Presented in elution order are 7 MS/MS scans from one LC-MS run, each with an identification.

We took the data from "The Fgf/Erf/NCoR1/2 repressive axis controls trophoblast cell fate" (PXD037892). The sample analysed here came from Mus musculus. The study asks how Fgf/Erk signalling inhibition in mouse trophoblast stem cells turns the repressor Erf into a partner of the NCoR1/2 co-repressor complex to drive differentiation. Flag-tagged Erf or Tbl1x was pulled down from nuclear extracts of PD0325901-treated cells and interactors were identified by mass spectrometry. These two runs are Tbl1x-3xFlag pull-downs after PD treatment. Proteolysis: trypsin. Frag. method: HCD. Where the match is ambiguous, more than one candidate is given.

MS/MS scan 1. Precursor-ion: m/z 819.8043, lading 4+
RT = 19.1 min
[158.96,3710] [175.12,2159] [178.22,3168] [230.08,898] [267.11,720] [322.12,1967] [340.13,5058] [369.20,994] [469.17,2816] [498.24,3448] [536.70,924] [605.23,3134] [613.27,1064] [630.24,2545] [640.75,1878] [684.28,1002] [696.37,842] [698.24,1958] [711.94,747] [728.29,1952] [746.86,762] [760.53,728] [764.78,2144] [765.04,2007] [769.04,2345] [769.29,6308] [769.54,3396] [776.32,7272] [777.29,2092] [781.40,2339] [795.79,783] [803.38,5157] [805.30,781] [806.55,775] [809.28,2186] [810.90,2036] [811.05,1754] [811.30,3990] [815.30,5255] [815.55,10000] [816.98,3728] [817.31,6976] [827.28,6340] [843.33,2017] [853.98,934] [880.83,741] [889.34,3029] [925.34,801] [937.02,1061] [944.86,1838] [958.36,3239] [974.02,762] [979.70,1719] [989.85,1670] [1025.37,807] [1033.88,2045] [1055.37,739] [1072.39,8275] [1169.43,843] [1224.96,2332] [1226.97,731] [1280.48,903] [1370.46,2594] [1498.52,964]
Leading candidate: SDHEDNEPSDEDQHSGSEAHNDDDDEGHR at M+1, 0.99
Calculated mass: 3274.1812 Da | Share of listed intensity explained: 67%
Fragment matches: 815.55 [p-NH3⁴⁺ 13C], 1072.39 [y9], 817.31 [y22³⁺ 13C], 827.28 [b7], 769.29 [y27⁴⁺ 13C], 815.30 [p-NH3⁴⁺], 340.13 [b3], 816.98 [y22³⁺], 498.24 [y4], 769.54 [y27⁴⁺ 13C2], 958.36 [y8], 605.23 [y10²⁺], 889.34 [y16²⁺], 469.17 [b4], 1370.46 [b12], 769.04 [y27⁴⁺], 1224.96 [y22²⁺], 175.12 [y1], 777.29 [y14²⁺], 1033.88 [b19²⁺], 843.33 [y7], 322.12 [b3-H2O], 698.24 [b6], 728.29 [y6], 640.75 [y11²⁺], 944.86 [y17-NH3²⁺], 989.85 [b18-NH3²⁺], 613.27 [y5], 369.20 [y3], 1498.52 [b13], 536.70 [y9²⁺], 1280.48 [y11], 230.08 [int(DN)], 1025.37 [b19-NH3²⁺], 880.83 [y16-NH3²⁺], 1055.37 [y9-NH3], 267.11 [int(HE)]

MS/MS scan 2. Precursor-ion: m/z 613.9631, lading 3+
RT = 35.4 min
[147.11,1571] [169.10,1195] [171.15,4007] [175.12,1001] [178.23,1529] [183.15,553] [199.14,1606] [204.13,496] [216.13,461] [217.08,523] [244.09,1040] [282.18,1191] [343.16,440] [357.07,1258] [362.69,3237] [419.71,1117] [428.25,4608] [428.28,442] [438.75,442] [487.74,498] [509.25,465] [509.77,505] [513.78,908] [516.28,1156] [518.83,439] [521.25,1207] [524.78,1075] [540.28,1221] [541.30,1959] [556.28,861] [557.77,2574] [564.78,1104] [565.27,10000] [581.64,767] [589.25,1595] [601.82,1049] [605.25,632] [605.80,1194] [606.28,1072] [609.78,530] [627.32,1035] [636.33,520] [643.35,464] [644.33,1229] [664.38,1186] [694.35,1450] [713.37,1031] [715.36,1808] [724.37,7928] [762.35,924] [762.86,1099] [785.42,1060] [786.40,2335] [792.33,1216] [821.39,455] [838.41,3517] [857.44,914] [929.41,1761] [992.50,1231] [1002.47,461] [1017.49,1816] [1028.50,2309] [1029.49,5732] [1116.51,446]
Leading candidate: TSKPGS(+79.97)PGPINPAQSHGK, 0.98
Calculated mass: 1838.8676 Da | Share of listed intensity explained: 33%
Fragment matches: 724.37 [y7], 838.41 [y8], 362.69 [y7²⁺], 147.11 [y1], 694.35 [b8-H3PO4], 540.28 [b6-H3PO4], 792.33 [b8], 521.25 [int(PAQSH)], 419.71 [y8²⁺], 762.86 [y15²⁺ 13C], 524.78 [y10²⁺], 601.82 [y12²⁺], 627.32 [y6], 713.37 [y15-H3PO4²⁺], 762.35 [y15²⁺], 556.28 [y5], 636.33 [y13-H3PO4²⁺], 509.77 [b11-H3PO4²⁺], 204.13 [y2], 1002.47 [b10], 821.39 [y8-NH3], 1116.51 [b11]

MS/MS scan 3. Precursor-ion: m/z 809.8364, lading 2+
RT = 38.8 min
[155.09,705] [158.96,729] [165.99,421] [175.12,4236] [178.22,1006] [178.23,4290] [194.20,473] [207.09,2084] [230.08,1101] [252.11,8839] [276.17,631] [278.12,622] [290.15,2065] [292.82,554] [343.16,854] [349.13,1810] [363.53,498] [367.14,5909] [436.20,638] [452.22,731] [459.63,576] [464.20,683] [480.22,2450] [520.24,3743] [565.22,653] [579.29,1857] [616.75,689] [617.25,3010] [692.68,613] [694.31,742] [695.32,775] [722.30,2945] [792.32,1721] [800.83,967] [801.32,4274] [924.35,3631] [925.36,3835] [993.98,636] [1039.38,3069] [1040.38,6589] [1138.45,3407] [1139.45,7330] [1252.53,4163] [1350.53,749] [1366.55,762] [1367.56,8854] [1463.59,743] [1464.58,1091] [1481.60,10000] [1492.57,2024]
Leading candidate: HNDIVDSDSDTEDR at M+1, 0.99
Calculated mass: 1616.6550 Da | Share of listed intensity explained: 62%
Fragment matches: 1367.56 [y12 13C], 252.11 [b2], 1139.45 [y10 13C], 1040.38 [y9 13C], 367.14 [b3], 175.12 [y1], 520.24 [y4], 924.35 [y8], 1138.45 [y10], 1039.38 [y9], 617.25 [y5-H2O], 722.30 [y6], 480.22 [b4], 290.15 [y2], 579.29 [b5], 349.13 [b3-H2O], 230.08 [int(ND)], 343.16 [int(NDI)], 695.32 [b6 13C], 1366.55 [y12], 694.31 [b6], 452.22 [a4]

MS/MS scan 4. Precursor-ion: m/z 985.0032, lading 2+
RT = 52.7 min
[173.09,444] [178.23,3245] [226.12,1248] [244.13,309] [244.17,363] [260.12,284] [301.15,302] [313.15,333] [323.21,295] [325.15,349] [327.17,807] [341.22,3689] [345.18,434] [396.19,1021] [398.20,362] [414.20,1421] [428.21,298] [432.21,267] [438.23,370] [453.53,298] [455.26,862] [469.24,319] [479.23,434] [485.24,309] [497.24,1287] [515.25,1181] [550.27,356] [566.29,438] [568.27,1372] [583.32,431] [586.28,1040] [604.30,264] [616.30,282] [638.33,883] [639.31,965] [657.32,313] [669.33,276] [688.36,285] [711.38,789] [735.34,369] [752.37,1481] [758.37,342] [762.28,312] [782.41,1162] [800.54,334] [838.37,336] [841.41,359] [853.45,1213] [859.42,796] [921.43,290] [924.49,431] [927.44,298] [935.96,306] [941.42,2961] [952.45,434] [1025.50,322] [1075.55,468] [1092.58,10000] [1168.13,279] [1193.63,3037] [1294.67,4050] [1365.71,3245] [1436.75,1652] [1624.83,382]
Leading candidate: ATATSTAATTPAAAAQQNPPK, 0.99
Calculated mass: 1967.9912 Da | Share of listed intensity explained: 67% | Peptide ends: one end was not made by the enzyme
Fragment matches: 1092.58 [y11], 1294.67 [y13], 341.22 [y3], 1365.71 [y14], 1193.63 [y12], 1436.75 [y15], 414.20 [b5-H2O], 226.12 [b3-H2O], 853.45 [y8], 515.25 [b6-H2O], 782.41 [y7], 586.28 [b7-H2O], 455.26 [y4], 327.17 [b4-H2O], 859.42 [b10-H2O], 711.38 [y6], 1075.55 [y11-NH3], 173.09 [b2], 566.29 [y5-NH3], 345.18 [b4], 924.49 [y9], 583.32 [y5], 1624.83 [y17], 438.23 [y4-NH3], 244.17 [y2], 758.37 [b9-H2O], 657.32 [b8-H2O], 244.13 [b3], 323.21 [y3-H2O], 260.12 [int(ATS)], 432.21 [b5], 604.30 [b7]

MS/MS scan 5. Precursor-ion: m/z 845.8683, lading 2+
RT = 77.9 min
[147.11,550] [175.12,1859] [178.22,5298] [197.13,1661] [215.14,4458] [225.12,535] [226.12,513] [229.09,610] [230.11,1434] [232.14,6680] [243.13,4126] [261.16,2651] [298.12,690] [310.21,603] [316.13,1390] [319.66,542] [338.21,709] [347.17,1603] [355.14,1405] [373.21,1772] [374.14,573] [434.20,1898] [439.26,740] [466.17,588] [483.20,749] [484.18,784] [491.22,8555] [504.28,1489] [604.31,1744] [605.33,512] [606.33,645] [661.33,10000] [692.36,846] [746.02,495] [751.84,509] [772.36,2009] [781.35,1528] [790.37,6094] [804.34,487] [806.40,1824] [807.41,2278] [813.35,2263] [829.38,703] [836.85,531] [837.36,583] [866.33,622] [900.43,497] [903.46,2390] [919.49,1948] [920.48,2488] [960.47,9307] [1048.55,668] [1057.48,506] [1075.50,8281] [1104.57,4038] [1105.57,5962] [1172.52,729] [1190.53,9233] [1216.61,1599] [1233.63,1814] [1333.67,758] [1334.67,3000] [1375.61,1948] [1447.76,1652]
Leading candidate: GGGGSGQDN(+0.98)GLEGLGSDGR, 0.99
Calculated mass: 1689.7190 Da | Share of listed intensity explained: 61%
Fragment matches: 661.33 [y7], 960.47 [y10], 1190.53 [y12], 491.22 [y5], 1075.50 [y11], 232.14 [y2], 790.37 [y8], 215.14 [int(LE-CO)], 243.13 [int(LE)], 903.46 [y9], 772.36 [y8-H2O], 1375.61 [y14], 434.20 [y4], 175.12 [y1], 604.31 [y6], 347.17 [y3], 355.14 [b6-H2O], 316.13 [b5], 484.18 [b7-NH3], 483.20 [b7-H2O], 1172.52 [y12-H2O], 298.12 [b5-H2O], 229.09 [b4], 837.36 [p-NH3²⁺], 225.12 [int(LE-H2O)], 1057.48 [y11-H2O]

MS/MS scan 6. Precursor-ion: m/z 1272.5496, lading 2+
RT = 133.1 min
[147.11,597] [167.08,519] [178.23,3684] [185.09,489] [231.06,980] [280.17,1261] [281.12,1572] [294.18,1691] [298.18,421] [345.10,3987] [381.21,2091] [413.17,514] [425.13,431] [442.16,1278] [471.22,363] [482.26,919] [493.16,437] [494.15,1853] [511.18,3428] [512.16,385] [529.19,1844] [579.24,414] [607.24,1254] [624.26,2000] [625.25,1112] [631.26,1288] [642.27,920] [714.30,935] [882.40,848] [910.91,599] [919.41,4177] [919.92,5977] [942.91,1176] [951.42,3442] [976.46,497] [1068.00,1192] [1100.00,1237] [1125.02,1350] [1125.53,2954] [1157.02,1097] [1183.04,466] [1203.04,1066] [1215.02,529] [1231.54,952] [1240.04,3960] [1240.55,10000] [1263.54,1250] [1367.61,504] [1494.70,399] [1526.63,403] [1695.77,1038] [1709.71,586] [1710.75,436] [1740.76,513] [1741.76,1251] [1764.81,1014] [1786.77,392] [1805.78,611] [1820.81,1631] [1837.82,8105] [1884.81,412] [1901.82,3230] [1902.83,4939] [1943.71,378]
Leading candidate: DDNPSLPPFERPEAEAM(+15.99)C(+45.99)TSFK at M+1, 0.85 / DDNPSLPP(+15.99)FERPEAEAMC(+45.99)TSFK at M+1, 0.05
The fragments leave the site open.
Calculated mass: 2542.0814 Da | Share of listed intensity explained: 77%
Fragment matches under the best match: 1240.55 [p-CH4SO²⁺ 13C], 1837.82 [y16-CH4SO], 919.92 [y16-CH4SO²⁺ 13C], 1902.83 [y16 13C], 919.41 [y16-CH4SO²⁺], 345.10 [b3], 1240.04 [p-CH4SO²⁺], 951.42 [y16²⁺], 511.18 [b5-H2O], 1901.82 [y16], 1125.53 [y20-CH4SO²⁺ 13C], 381.21 [y3], 624.26 [b6-H2O], 529.19 [b5], 294.18 [y2], 1125.02 [y20-CH4SO²⁺], 631.26 [y5], 442.16 [b4], 280.17 [int(PSL-H2O)], 1741.76 [y15-CH4SO 13C], 1263.54 [p-NH3²⁺], 1100.00 [y19²⁺], 1068.00 [y19-CH4SO²⁺], 625.25 [b6-NH3], 1157.02 [y20²⁺], 231.06 [b2], 714.30 [y6-CH4SO], 642.27 [b6], 482.26 [y4], 147.11 [y1], 1740.76 [y15-CH4SO], 1367.61 [y12-CH4SO], 425.13 [b4-NH3], 298.18 [int(PSL)], 1786.77 [y15-H2O], 512.16 [b5-NH3], 471.22 [int(PPFE)]

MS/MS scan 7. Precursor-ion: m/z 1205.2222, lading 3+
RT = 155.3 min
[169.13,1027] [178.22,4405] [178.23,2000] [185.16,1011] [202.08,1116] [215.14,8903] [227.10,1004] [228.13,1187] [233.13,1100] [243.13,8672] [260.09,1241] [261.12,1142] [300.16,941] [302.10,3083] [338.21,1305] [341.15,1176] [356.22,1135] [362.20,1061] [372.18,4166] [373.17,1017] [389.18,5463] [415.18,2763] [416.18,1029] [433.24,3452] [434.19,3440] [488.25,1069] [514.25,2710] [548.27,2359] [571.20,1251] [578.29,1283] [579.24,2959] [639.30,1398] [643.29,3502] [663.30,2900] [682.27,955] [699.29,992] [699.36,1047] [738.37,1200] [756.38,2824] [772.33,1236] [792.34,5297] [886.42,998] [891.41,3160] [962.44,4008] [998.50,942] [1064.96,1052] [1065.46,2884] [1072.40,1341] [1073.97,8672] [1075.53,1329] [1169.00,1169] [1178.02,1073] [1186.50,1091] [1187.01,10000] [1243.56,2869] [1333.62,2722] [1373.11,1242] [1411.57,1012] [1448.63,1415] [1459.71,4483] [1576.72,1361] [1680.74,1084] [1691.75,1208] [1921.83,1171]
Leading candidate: EIIADDVLEEIPEPQDDDKDEELAVEDDANTK at M+1, 0.99
Calculated mass: 3611.6374 Da | Share of listed intensity explained: 67%
Fragment matches: 1187.01 [y21²⁺], 215.14 [a2], 243.13 [b2], 1073.97 [y19²⁺], 792.34 [y7], 372.18 [int(LEE)], 962.44 [y9], 433.24 [y4], 891.41 [y8], 302.10 [int(ADD)], 663.30 [y6], 1065.46 [y19-NH3²⁺], 1243.56 [y22²⁺], 756.38 [b7], 415.18 [int(IADD)], 1333.62 [y12], 548.27 [y5], 1448.63 [y13], 639.30 [b6-H2O], 1576.72 [y14], 1075.53 [y10], 338.21 [b3-H2O], 571.20 [int(PQDDD)], 1691.75 [y15], 738.37 [b7-H2O], 341.15 [int(PQD)], 1921.83 [y17], 356.22 [b3], 1178.02 [y21-H2O²⁺], 362.20 [y3], 1064.96 [y19-H2O²⁺], 373.17 [int(KDE)], 227.10 [int(PE)], 699.29 [int(PQDDDK)], 682.27 [int(PEPQDD)], 998.50 [b9], 300.16 [int(IAD)]